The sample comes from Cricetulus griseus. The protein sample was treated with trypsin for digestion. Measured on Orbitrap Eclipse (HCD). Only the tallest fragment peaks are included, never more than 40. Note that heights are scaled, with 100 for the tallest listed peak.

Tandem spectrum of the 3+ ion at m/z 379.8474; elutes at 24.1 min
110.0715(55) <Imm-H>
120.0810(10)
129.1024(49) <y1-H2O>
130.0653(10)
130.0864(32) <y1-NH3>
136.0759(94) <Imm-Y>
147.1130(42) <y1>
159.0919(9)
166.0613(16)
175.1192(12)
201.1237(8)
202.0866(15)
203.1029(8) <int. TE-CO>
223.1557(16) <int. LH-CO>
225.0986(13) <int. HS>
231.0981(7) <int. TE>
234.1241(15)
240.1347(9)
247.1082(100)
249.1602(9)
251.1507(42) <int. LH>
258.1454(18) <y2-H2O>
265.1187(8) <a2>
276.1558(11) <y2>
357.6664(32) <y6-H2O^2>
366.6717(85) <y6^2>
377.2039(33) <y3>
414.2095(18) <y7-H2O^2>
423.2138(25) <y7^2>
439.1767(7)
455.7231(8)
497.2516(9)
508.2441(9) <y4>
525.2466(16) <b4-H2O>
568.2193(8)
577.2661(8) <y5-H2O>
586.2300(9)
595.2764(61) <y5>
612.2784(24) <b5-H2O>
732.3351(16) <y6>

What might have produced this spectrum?
EYLHSMTEK
Certainty: 99%

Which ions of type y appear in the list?
y1, y2, y3, y4, y5, y6 and y7.

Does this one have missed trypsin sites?
None present.

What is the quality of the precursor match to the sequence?
With a calculated m/z of 379.8463, the error comes to +2.8 ppm.